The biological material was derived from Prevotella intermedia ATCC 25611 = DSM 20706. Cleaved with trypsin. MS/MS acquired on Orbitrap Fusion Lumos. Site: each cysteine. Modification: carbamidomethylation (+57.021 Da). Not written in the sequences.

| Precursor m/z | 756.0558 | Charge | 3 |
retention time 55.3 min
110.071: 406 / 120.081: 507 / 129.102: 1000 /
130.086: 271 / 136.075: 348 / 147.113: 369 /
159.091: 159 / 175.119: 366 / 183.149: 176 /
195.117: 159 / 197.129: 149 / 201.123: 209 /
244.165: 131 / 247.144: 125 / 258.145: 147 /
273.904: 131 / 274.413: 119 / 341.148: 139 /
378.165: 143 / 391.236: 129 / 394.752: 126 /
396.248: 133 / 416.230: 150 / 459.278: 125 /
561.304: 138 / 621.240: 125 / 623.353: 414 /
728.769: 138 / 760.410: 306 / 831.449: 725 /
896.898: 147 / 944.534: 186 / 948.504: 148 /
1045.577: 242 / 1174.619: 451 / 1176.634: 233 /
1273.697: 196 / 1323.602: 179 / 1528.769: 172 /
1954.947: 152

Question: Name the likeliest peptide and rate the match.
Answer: KYVDLNEMVETIAHSFTLR
ID confidence: 99%
Not ruled out: none

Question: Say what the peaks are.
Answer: y7 at 831.45 | imm. F at 120.08 | y10 at 1174.62 | y5 at 623.35 | imm. H at 110.07 | y1 at 175.12 | imm. Y at 136.08 | y6 at 760.41 | y9 at 1045.58 | y11 at 1273.70 | y8 at 944.53 | y7(2+) at 416.23 | internal YVD at 378.17 | b3 at 391.24

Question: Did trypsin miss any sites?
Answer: Cleavage did not occur after K1; the total is 1.

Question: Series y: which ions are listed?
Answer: y1, y5, y6, y7, y8, y9, y10 and y11.

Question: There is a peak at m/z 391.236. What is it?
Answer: m/z 391.236 is assigned as b3, that is, the first 3 residues (KYV), charge 1+.